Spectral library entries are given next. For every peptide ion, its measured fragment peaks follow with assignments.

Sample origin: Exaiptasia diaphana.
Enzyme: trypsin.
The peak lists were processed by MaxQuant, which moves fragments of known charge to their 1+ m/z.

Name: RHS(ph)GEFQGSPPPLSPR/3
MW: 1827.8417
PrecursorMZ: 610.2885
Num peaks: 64
110.072 5 H immonium
120.081 20 F immonium
126.055 7
129.103 4
145.061 1 internal-GS
157.097 2 internal-SP-28
165.103 2
167.118 3 internal-PP-28
175.119 1 y1
185.093 2 internal-SP
195.113 4 internal-PP
196.108 1
211.144 1 internal-PL
224.103 2
239.095 1
255.146 3 y2-17
256.093 2
276.135 4 internal-FQ
294.168 8 b2
310.123 2
320.066 1
333.178 1
355.070 8
359.204 3 y3
363.189 9 b3-98
374.650 3
395.229 3 internal-PPLS
397.653 6 b6(2+)
406.167 7
441.204 3 b8-98(2+)
465.754 2
472.289 4 y4
490.194 3 b8(2+)
492.283 1 internal-PPPLS
521.258 4
524.705 3 b9-18(2+)
543.336 4
549.253 15 b5-98
569.341 58 y5
606.362 3
647.230 24 b5
649.369 4 y6-17
666.394 100 y6
668.327 6
690.325 2
696.322 11 b6-98
714.339 1
746.422 2 y7-17
763.447 83 y7
766.303 10 a6
794.300 11 b6
824.381 7 b7-98
850.478 3 y8
881.399 5 b8-98
907.502 17 y9
922.359 12 b7
923.416 3
940.439 8
950.422 18
958.495 12
968.436 8 b9-98
1031.373 3
1048.402 5 b9-18
1055.547 8
ID confidence: 99%

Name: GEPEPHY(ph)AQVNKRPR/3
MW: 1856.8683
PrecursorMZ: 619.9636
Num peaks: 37
110.072 1 H immonium
129.102 1
141.066 5
159.077 6 a2
166.061 2
187.072 3 b2
199.108 11 internal-EP-28
207.125 1 internal-PH-28
227.103 10 internal-EP
235.119 8 internal-PH
272.172 4 y2
428.854 5
446.865 4
477.237 2
478.148 1 internal-PHY(ph)
484.792 2 y8(2+)
625.845 2
645.317 1
666.827 2
670.411 1 y5
738.894 2
776.308 1 internal-PHY(ph)AQV
778.879 3 y12-18(2+)
787.422 2
836.408 3 y13(2+)
968.574 2 y8
1141.611 2
1211.604 12 y9
1347.744 8
1348.665 25 y10
1365.751 3
1427.701 3
1428.690 7 y11-17
1445.718 100 y11
1556.747 3 y12-18
1635.791 4
1671.811 5 y13
ID confidence: 99%